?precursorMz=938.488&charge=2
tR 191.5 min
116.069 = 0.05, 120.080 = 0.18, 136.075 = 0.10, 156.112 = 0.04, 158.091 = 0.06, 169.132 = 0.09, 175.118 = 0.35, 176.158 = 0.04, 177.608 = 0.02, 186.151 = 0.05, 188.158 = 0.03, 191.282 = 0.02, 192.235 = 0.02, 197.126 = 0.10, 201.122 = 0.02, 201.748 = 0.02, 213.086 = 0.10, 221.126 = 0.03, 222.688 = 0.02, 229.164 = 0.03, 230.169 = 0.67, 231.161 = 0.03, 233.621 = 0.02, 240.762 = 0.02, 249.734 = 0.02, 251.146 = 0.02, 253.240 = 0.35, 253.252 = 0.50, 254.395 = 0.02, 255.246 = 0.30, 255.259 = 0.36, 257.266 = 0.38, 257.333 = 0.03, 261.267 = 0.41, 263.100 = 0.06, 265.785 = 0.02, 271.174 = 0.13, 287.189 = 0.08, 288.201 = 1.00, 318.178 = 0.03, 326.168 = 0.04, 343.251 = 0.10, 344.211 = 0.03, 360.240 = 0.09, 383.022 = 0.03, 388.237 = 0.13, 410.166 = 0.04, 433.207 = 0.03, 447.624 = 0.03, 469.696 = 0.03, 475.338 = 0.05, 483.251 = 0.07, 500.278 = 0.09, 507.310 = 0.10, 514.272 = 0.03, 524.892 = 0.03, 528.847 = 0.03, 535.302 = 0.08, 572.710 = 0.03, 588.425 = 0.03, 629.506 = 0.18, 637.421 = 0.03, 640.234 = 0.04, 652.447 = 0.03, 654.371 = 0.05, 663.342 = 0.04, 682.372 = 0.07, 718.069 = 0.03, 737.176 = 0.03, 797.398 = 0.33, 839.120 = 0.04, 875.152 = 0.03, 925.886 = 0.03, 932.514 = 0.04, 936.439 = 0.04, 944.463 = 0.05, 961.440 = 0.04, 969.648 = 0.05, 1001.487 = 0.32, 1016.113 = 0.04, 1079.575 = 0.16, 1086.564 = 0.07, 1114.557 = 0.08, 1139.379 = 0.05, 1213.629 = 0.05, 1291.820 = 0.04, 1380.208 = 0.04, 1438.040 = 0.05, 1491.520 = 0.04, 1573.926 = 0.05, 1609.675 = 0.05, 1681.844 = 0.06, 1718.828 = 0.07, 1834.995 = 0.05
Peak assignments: 120.08 [imm(F)] | 136.08 [imm(Y)] | 158.09 [y1-17] | 175.12 [y1] | 230.17 [whole tag] | 271.17 [y2-17] | 287.19 [b1] | 288.20 [y2] | 318.18 [internal-FGI] | 326.17 [internal-PDL] | 360.24 [a2] | 388.24 [b2] | 410.17 [internal-FFD] | 433.21 [internal-DFGI] | 483.25 [y4-17] | 500.28 [y4] | 507.31 [a3] | 535.30 [b3] | 663.34 [y5] | 682.37 [b4] | 797.40 [b5] | 932.51 [y8] | 944.46 [b6] | 1001.49 [b7] | 1079.58 [y9] | 1213.63 [b9]
Assignment: [TMT6plex]-GTFFDFGIVYPDLR (99%)
Molecular formula: C88[13C]4H131N18[15N]O23
Bonds covered: 11 of 13
Source protein: 18 kDa Sin3-associated polypeptide (MGAL_10B019566, A0A8B6EMH5)
Location: 81-94
Protein's organism: Mytilus galloprovincialis
Observed mass: 1874.961 Da

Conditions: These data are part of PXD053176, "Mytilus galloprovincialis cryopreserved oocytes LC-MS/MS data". Species: Mytilus galloprovincialis. Recorded for this sample: material: oocytes; multiplexed conditions: seawater control, DMSO 1.5 M, ethylene glycol 1.5 M, each cryoprotectant with flash freezing or monitored slow freezing; fraction: 7. Protease for the digest: trypsin. Measured on LTQ Orbitrap Elite.